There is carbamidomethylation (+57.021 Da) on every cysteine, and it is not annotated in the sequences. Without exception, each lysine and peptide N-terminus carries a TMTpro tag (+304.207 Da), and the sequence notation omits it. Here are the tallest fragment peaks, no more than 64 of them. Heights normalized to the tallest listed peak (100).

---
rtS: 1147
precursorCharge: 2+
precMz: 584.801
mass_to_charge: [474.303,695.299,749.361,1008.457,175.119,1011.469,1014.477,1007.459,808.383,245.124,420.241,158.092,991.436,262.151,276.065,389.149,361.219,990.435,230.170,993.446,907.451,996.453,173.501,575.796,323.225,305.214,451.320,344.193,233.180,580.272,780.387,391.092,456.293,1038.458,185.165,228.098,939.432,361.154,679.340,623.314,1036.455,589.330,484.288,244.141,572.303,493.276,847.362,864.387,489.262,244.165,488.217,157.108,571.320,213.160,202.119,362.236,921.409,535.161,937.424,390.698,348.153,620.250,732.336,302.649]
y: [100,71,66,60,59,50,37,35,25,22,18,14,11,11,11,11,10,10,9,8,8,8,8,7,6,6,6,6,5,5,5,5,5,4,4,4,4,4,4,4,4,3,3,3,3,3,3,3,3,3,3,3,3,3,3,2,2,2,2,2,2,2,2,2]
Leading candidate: DCDIVSR - 0.99
Mods: only the fixed ones | Theoretical neutral mass: 1167.5879 Da | Source protein: Cytoplasmic linker associated protein 1 (Clasp1, F1LNQ9) | Position in protein: 1251-1257 | Organism: Rattus norvegicus | Measured neutral mass: 1167.587 Da
What each peak is: 474.303 is y4, 695.299 is b3, 749.361 is y6, 175.119 is y1, 808.383 is b4, 245.124 is y2-NH3, 420.241 is b1, 158.092 is y1-NH3, 262.151 is y2, 276.065 is internal CD, 389.149 is internal CDI, 361.219 is y3, 907.451 is b5, 575.796 is precursor-H2O++, 305.214 is tag ion, 344.193 is y3-NH3, 580.272 is b2, 780.387 is a4, 456.293 is y4-H2O, 185.165 is internal IV-CO, 589.330 is y5, 244.141 is y2-H2O, 572.303 is y5-NH3, 488.217 is internal CDIV, 157.108 is y1-H2O, 571.320 is y5-H2O, 213.160 is internal IV, 732.336 is y6-NH3

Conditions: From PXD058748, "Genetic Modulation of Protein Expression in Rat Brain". Species of origin: Rattus norvegicus. Cleavage enzyme: trypsin. Instrument: Orbitrap Fusion, HCD.